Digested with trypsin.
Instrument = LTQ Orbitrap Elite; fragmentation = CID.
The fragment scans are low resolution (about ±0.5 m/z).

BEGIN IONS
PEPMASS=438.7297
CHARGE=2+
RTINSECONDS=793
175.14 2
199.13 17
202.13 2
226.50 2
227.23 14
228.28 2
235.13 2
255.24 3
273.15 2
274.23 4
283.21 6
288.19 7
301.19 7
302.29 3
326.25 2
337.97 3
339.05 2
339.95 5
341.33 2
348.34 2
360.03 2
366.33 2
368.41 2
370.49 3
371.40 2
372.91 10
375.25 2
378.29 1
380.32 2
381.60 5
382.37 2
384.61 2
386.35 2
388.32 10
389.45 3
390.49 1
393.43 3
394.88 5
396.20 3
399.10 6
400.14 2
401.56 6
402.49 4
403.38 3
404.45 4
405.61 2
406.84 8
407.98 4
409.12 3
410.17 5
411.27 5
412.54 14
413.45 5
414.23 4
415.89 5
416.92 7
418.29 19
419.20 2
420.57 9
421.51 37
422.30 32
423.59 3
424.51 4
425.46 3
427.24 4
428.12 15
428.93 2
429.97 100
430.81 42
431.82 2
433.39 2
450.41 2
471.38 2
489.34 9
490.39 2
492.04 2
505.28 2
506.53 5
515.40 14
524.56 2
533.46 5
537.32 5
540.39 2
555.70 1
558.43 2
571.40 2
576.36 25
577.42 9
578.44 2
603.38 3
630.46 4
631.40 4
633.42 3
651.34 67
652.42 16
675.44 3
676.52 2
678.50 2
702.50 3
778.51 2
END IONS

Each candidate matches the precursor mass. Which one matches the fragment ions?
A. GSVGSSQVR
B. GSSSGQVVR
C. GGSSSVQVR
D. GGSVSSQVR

The answer is GGSVSSQVR, option D. Ion types: b and y; matched: 13 for A, 8 for B, 10 for C and 15 for D.

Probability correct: 99%
Ion assignments: y1 175.14, y2 274.23, b4-H2O 283.21, b4 301.19, y7-H2O++ 372.91, b5 388.32, b5 13C 389.45, precursor-H2O++ 429.97, y4 489.34, y4 13C 490.39, y5-H2O 558.43, y5 576.36, y5 13C 577.42, b7 603.38, y6 675.44, y6 13C 676.52, b8 702.50